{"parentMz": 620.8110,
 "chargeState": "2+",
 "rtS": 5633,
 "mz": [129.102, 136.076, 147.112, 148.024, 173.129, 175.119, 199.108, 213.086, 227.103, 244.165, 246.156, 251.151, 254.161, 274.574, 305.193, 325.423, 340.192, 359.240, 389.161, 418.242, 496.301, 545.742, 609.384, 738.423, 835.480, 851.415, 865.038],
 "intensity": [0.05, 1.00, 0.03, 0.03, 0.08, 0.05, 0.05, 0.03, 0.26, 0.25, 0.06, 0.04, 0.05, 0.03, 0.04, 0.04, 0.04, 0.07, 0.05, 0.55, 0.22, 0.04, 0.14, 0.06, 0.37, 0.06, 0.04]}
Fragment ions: 175.119 = y1, 246.156 = y2, 359.240 = y3, 496.301 = y4, 609.384 = y5, 305.193 = y5(2+), 738.423 = y6, 835.480 = y7, 418.242 = y7(2+), 199.108 = PE-CO internal, 227.103 = PE internal, 251.151 = LH internal, 136.076 = immonium Y
Candidate: [Gln->pyro-Glu]-QMYPELHIAR, 99%
Modifications: cyclisation to pyroglutamate on the N-terminus
Chemical formula: C56H85N15O15S
Mass error: +0.3 ppm
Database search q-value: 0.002
Taxon: Mus musculus

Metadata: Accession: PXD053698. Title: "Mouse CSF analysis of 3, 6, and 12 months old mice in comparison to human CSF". The study's record names Homo sapiens and Mus musculus. Sample conditions: material: cerebrospinal fluid. The proteins were cleaved with trypsin. Note that the data were acquired on Q Exactive with HCD fragmentation.